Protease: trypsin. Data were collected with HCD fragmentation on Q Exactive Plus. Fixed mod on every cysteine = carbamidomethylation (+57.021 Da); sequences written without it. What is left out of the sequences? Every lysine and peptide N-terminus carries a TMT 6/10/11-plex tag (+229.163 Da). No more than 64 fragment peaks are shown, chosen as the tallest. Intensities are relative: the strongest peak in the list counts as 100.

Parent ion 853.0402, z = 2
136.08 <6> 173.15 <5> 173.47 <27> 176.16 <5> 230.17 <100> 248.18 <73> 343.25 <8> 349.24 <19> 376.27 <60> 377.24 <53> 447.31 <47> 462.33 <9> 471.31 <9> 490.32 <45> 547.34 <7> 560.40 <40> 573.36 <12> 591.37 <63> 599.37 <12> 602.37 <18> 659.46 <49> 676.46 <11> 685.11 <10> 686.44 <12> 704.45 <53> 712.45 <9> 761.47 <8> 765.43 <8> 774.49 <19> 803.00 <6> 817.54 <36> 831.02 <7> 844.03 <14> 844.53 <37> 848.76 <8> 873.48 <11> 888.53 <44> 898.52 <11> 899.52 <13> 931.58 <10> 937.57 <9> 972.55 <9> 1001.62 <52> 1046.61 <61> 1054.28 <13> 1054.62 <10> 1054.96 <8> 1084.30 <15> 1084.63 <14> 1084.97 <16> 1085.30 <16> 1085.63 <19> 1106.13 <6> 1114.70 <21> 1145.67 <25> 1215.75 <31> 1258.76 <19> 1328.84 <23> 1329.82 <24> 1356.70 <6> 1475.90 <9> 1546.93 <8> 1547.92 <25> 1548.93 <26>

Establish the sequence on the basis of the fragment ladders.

Charge 2+ and m/z 853.0402 put the neutral mass of the precursor at 1704.066 Da.

y ions: C-terminus first, starting mass water plus a proton (19.018):
y1 376.27: +357.25 = K(+229.16)
y2 447.31: +71.04 = A
y3 560.40: +113.09 = L/I
y4 659.46: +99.06 = V
y5 774.49: +115.03 = D
y6 888.53: +114.04 = N
y7 1001.62: +113.09 = L/I
y8 1114.70: +113.08 = L/I
y9 1215.75: +101.05 = T
y10 1328.84: +113.09 = L/I
End of the y ladder to MH+: 376.23 = F with the terminal +229.16

b ladder (N-terminus first), start = proton (1.007):
b1 377.24: +376.23 = F with the terminal +229.16
b2 490.32: +113.08 = L/I
b3 591.37: +101.05 = T
b4 704.45: +113.08 = L/I
b5 817.54: +113.09 = L/I
b6 931.58: +114.04 = N
b7 1046.61: +115.03 = D
b8 1145.67: +99.06 = V
b9 1258.76: +113.09 = L/I
The last b ion falls 428.30 short of MH+ minus water, which corresponds to perhaps A + K(+229.16) (order unknown)

For the matched peptide, FLTILNDVLAK, the calculated mass is 1704.059 Da. The steps do not tell L from I, so the letters chosen there are not shown by the ladders.

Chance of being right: 0.90
What each peak is: whole tag (230.17) | a1 (349.24) | y1 (376.27) | b1 (377.24) | y2 (447.31) | a2 (462.33) | b2 (490.32) | y3 (560.40) | b3-18 (573.36) | b3 (591.37) | y9-18(2+) (599.37) | y4 (659.46) | a4 (676.46) | b4-18 (686.44) | b4 (704.45) | y5 (774.49) | b5 (817.54) | precursor-18(2+) (844.03) | precursor-17(2+) (844.53) | y6 (888.53) | b6 (931.58) | y7 (1001.62) | b7 (1046.61) | y8 (1114.70) | b8 (1145.67) | y9 (1215.75) | b9 (1258.76) | y10 (1328.84)